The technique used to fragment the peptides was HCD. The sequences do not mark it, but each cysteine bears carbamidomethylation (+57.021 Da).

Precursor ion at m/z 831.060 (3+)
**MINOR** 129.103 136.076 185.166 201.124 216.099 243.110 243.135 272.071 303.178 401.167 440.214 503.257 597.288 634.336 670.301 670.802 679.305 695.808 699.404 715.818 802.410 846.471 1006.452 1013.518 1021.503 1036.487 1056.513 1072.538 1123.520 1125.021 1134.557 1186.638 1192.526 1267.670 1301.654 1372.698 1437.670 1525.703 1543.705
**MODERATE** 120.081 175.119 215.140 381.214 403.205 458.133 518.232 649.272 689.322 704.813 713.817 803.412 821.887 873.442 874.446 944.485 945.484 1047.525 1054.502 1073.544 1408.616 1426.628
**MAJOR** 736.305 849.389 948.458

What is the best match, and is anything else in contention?
ELSQMQTHVSDTSVVLSMDNNR, probability 0.99

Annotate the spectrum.
y1 175.119
y3 403.205
y4 518.232
y5 649.272
y6 736.305
y7 849.389
y8 948.458
y9 1047.525
y10 1134.557
y13 1437.670
y20++ 1125.021
b2 243.135
b9 1054.502
b12++ 679.305
b14 1543.705
b15++ 821.887
b4-H2O 440.214
b9-H2O 1036.487
b10-H2O 1123.520
b12-H2O++ 670.301
b13-H2O 1426.628
b13-H2O++ 713.817
b14-H2O 1525.703
a2 215.140
internal-LS 201.124
internal-SQ 216.099
b12-H2O++ isotope 670.802

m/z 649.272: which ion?
The signal at m/z 649.272 corresponds to y5, namely the last 5 residues (MDNNR), charge 1+.

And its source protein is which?
Keratin, type II cytoskeletal 5 (KRT5, P13647), residues 310 to 331 (other genes whose proteins hold it: 1).